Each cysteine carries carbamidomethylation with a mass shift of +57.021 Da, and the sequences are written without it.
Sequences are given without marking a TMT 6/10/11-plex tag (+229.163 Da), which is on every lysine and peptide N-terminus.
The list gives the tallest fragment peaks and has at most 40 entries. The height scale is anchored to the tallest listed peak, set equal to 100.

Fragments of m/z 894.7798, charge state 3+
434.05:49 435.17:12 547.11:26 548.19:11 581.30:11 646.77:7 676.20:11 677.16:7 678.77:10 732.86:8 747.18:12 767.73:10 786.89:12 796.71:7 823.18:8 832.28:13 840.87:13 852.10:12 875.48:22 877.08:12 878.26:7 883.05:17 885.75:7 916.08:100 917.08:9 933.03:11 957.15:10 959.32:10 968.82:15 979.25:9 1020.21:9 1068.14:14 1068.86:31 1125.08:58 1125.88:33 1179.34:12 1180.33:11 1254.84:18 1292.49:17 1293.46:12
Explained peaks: 434.05 [y3 +CVR]; 547.11 [y4 +I]; 676.20 [y5 +E]; 747.18 [y6 +A]; 1020.21 [y9 +SGE]; 852.10 [y15^2]; 916.08 [y16^2 +Q]; 979.25 [b6]; 1179.34 [b8 +SI]; 1292.49 [b9 +I]; 646.77 [b9^2]; 767.73 [b11^2 +NQ]; 832.28 [b12^2 +Q]; 875.48 [b13^2 +S]; 968.82 [b15^2 +GE]; 1068.86 [b17^2 +AE]; 1125.08 [b18^2 +I]; 1254.84 [b20^2 +CV]; 959.32 [b15-H2O^2]; 435.17 [y3 iso1]; 548.19 [y4 iso1]; 1180.33 [b8 iso1]; 1293.46 [b9 iso1]
Assignment: TYEEVQSIINQQSGEAEICVR
Probability: 99%
Runners-up: n/a
Precursor mass error: +0.2 ppm
Share of listed intensity explained: 71%
Protein match: Protein piccolo (Pclo, Q9QYX7)
Residues: 4495-4515
Taxon: Mus musculus
Order not shown by the fragments: T1-V5, S7-I8, N10-Q11, G14-E15, C19-V20

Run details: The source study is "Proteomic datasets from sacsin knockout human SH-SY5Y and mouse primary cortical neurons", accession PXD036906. The sample comes from Mus musculus. Digestion enzyme: trypsin. Fragmentation = CID. MS2 resolution: low (0.5 m/z tolerance).